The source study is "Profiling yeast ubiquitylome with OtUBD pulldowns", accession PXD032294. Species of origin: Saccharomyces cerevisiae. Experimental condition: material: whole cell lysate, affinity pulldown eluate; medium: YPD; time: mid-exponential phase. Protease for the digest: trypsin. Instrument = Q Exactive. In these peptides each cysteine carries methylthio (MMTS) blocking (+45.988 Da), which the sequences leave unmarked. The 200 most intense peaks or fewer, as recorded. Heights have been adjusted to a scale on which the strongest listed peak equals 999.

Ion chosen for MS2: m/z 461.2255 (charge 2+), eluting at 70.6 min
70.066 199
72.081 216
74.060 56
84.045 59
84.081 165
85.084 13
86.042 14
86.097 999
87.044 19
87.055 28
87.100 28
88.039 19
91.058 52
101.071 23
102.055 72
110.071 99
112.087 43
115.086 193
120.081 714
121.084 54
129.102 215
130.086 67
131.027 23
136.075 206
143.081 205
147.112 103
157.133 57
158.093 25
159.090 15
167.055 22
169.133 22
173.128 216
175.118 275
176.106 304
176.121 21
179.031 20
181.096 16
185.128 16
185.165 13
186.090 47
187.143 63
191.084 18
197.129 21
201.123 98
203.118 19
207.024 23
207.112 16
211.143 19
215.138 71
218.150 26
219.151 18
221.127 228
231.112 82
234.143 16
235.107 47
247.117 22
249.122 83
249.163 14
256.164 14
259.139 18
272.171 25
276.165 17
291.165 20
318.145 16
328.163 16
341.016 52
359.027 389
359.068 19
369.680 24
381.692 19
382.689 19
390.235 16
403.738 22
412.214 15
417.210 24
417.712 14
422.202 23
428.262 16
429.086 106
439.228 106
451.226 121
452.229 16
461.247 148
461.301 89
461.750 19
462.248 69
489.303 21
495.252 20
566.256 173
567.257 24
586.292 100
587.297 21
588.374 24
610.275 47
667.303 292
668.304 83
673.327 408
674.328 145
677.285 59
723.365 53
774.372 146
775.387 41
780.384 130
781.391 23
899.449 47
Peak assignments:
* 175.118 = y1
* 276.165 = y2
* 439.228 = y3
* 586.292 = y4
* 673.327 = y5
* 774.372 = y6
* 249.122 = b2
* 158.093 = y1-NH3
* 259.139 = y2-NH3
* 422.202 = y3-NH3
* 328.163 = y5-H2O++
* 231.112 = b2-H2O
* 318.145 = b3-H2O
* 221.127 = a2
* 74.060 = Imm-T
* 112.087 = Imm-R-NH3
* 120.081 = Imm-F
* 136.075 = Imm-Y
* 121.084 = Imm-F iso1
* 176.121 = y1 iso1
* 587.297 = y4 iso1
* 674.328 = y5 iso1
Match: FTSFYTR (0.99)
Modifications: none
Chemical formula: C44H60N10O12
Precursor mass error: -3.0 ppm
Matched intensity: 31%
Bond coverage: 6 of 6
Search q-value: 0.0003
Precursor neutral mass: 920.436 Da
Residues the ladder does not order: none